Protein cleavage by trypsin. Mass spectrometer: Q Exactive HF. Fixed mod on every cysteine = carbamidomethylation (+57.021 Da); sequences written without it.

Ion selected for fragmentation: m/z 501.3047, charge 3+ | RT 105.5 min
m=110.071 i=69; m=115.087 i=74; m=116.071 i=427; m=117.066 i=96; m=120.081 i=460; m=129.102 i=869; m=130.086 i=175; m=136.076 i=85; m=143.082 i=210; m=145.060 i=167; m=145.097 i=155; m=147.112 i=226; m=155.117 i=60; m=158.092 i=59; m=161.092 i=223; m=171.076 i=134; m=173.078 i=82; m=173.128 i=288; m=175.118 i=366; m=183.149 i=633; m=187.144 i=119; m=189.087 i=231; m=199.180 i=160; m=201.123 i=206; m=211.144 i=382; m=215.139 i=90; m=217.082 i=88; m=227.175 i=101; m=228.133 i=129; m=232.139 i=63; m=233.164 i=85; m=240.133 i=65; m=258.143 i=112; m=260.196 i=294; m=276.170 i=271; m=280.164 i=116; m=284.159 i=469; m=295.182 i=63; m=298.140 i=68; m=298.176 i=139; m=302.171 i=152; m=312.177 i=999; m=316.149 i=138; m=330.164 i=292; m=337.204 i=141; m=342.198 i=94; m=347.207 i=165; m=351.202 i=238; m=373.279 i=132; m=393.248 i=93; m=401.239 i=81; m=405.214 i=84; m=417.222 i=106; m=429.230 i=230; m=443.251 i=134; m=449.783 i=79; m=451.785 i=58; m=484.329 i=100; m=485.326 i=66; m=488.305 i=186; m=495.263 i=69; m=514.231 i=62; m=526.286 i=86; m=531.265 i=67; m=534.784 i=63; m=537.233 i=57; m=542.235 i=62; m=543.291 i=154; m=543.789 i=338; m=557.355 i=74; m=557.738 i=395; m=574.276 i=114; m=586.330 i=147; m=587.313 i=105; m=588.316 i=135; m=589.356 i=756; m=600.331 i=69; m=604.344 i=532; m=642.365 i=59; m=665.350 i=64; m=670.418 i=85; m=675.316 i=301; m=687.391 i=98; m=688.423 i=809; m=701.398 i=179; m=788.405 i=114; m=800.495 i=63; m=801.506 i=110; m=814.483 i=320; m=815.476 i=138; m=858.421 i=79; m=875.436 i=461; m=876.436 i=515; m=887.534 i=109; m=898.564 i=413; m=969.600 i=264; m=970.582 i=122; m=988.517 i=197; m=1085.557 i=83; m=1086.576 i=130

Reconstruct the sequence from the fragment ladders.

For the precursor at m/z 501.3047 in charge state 3+, the neutral mass is 1500.892 Da.

Beginning at water plus a proton (19.018), read the y ions from the C-terminus:
y1 147.112: +128.094 = K
y2 260.196: +113.084 = L/I
y3 373.279: +113.083 = L/I
y4 488.305: +115.026 = D
y5 589.356: +101.051 = T
y6 688.423: +99.067 = V
y7 801.506: +113.083 = L/I
y8 898.564: +97.058 = P
y9 969.600: +71.036 = A
MH+ exceeds the last y ion by 532.30, corresponding to a stretch of undetermined residues

b ladder, read from the N-terminal end, beginning with a proton (1.007):
b2 145.060: +144.053 = a gap consistent with G + S
b3 258.143: +113.083 = L/I
b4 405.214: +147.071 = F
b6 604.344: +199.130 = a gap consistent with A + K
b7 701.398: +97.054 = P
b8 814.483: +113.085 = L/I

Between the cleavages of b 405.214 and y 969.600, by the precursor mass: 128.09 = K

The steps fix [gap 144.053]LFKAPLVTDLLK, where a mass stands for residues that they leave open. Any L could be I.

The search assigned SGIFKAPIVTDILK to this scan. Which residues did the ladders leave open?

- SG: calculated 144.053, observed 144.053
Its calculated mass is 1500.892 Da, and the precursor gives 1500.892.

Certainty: 99%
Peaks accounted for:
a2: 117.066
immonium F: 120.081
y1-H2O: 129.102
y1-NH3: 130.086
b2: 145.060
y1: 147.112
y3++: 187.144
b3-H2O: 240.133
b3: 258.143
y2: 260.196
y5++: 295.182
int(VTD-H2O): 298.140
int(VTD): 316.149
int(TDI): 330.164
b7-H2O++: 342.198
int(FKA): 347.207
b7++: 351.202
y3: 373.279
b4: 405.214
int(TDIL): 443.251
y8++: 449.783
y4: 488.305
int(PIVTD): 526.286
b6-H2O: 586.330
b6-NH3: 587.313
y5: 589.356
b6: 604.344
y6-H2O: 670.418
y6: 688.423
b7: 701.398
y7: 801.506
b8: 814.483
y8: 898.564
y9: 969.600
Further peaks fit a co-eluting peptide: STILPLSLTFDHR, charge 3, m/z 500.61; its peaks: y1 175.118, b2 189.087, b3 302.171, y2 312.177, y4 574.276, y5 675.316, y6 788.405, y7 875.436, y8 988.517